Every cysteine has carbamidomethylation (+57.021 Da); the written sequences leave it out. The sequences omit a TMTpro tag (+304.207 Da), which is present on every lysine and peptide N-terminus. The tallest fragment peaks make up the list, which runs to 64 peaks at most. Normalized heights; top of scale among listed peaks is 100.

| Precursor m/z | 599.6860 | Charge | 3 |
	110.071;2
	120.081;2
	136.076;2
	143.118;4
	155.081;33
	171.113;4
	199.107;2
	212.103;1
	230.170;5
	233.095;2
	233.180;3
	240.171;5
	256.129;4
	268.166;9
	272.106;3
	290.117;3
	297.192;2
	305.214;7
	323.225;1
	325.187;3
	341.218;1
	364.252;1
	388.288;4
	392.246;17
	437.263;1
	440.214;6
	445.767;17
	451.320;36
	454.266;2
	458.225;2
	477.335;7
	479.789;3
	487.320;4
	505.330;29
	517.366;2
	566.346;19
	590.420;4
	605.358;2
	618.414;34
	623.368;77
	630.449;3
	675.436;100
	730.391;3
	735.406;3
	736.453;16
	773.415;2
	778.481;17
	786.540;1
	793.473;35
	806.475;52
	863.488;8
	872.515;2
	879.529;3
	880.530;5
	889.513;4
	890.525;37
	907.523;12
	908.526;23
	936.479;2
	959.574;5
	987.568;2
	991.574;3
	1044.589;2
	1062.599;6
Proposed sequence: SILGMTPGLGDK
How sure: confident, 99%
Next best: none
Calculated monoisotopic mass: 1796.0363 Da; Intensity explained: 85%; Backbone bonds with an ion: 11 of 11; Protein match: Glutamate dehydrogenase 1, mitochondrial (Glud1, P10860); Taxon: Rattus norvegicus; Neutral mass: 1796.036 Da; Stretches of unproven order: none
Fragment ions: 451.320 = y1, 566.346 = y2, 623.368 = y3, 736.453 = y4, 793.473 = y5, 890.525 = y6, 445.767 = y6^2, 991.574 = y7, 392.246 = b1, 505.330 = b2, 618.414 = b3, 675.436 = b4, 806.475 = b5, 907.523 = b6, 605.358 = y3-H2O, 872.515 = y6-H2O, 487.320 = b2-H2O, 889.513 = b6-H2O, 364.252 = a1, 477.335 = a2, 590.420 = a3, 778.481 = a5, 879.529 = a6, 143.118 = int(LG-CO), 155.081 = int(PG), 171.113 = int(LG), 199.107 = int(TP), 233.095 = int(MT), 256.129 = int(TPG), 268.166 = int(PGL), 272.106 = int(GMT-H2O), 290.117 = int(GMT), 325.187 = int(PGLG), 440.214 = int(PGLGD), 305.214 = cleaved tag

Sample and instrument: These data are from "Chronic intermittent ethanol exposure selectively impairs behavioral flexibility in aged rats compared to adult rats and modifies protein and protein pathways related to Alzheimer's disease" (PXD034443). The sample originates from Rattus norvegicus. Sample details: material: hippocampus; time: young adult (8 weeks old at start); tmt mix: ethanol gavage and water gavage rats; fraction: 15. Protease used: trypsin. Measurements were performed with Q Exactive HF as the instrument.